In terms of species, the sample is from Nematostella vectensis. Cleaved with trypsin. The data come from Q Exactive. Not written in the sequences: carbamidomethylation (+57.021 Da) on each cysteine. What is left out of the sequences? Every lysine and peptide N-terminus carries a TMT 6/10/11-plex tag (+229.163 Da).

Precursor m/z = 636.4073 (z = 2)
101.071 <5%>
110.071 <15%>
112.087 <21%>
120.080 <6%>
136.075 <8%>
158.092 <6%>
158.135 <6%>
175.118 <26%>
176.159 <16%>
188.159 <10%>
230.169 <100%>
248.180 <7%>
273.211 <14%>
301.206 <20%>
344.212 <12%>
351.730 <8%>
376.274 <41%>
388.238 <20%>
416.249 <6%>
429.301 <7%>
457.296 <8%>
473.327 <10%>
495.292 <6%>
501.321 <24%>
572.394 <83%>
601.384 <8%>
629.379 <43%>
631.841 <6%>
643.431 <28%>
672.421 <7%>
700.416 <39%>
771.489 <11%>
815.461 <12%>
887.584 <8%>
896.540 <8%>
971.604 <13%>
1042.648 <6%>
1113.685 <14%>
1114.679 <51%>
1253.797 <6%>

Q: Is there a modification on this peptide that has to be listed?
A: None to report.

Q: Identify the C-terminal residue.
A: Lysine, K.

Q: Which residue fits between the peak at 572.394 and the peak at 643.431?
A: Observed 71.037, residue mass 71.037, matched to alanine (A).

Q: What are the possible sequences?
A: ASLQAPVK, probability 99%

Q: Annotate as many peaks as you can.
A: 376.274 = y1 | 572.394 = y3 | 643.431 = y4 | 771.489 = y5 | 971.604 = y7 | 301.206 = b1 | 388.238 = b2 | 501.321 = b3 | 629.379 = b4 | 700.416 = b5 | 896.540 = b7 | 273.211 = a1 | 473.327 = a3 | 601.384 = a4 | 672.421 = a5 | 101.071 = imm(Q) | 230.169 = intact tag

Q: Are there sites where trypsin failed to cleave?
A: Missed cleavages: none.